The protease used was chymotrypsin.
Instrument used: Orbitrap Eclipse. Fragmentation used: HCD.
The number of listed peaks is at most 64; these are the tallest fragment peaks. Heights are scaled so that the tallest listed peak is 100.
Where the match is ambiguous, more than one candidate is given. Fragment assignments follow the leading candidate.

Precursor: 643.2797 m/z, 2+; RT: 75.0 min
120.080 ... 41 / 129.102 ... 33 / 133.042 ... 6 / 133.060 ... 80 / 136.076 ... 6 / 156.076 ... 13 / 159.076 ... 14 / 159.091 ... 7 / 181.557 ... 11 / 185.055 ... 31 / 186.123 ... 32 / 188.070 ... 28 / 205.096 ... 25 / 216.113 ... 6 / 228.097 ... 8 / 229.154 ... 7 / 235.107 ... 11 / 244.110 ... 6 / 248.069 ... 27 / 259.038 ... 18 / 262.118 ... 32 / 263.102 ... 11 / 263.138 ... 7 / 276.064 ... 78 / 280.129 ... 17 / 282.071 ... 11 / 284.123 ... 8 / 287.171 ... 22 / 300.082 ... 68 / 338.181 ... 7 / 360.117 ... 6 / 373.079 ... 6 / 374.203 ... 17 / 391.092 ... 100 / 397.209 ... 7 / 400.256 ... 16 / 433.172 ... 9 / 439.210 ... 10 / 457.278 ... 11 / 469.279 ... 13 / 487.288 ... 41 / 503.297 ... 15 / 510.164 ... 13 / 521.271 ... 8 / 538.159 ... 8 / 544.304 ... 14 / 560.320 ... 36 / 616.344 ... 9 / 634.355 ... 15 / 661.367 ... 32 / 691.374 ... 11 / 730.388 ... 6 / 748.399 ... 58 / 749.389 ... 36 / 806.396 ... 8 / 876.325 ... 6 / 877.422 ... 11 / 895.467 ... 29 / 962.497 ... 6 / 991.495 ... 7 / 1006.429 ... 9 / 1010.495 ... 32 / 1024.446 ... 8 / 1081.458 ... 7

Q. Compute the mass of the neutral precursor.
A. It comes to 1284.545 Da, via (m/z − 1.00728) × 2.

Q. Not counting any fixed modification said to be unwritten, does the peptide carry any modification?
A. Yes, it has carbamidomethylation on C2.

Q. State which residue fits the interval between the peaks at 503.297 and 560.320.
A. It works out to 57.023, which fits glycine (G) (residue mass 57.021).

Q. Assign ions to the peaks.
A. y1 = 205.096, y2 = 262.118, y4 = 503.297, y5 = 560.320, y6 = 661.367, y7 = 748.399, y8 = 895.467, y9 = 1010.495, b2 = 276.064, b3 = 391.092, b4 = 538.159, b9 = 1024.446, b10 = 1081.458, y2-H2O = 244.110, y7-H2O = 730.388, b3-H2O = 373.079, b9-H2O = 1006.429, a2 = 248.069, a4 = 510.164, internal TG = 159.076, internal GK = 186.123, internal FS = 235.107, internal DF = 263.102, internal TGK = 287.171, internal STGK = 374.203, internal TGKI = 400.256, F immonium = 120.080, C(cam) immonium = 133.042, W immonium = 159.091

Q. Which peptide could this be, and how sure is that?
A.
* DC[+57.0215]DFSTGKIGW	99%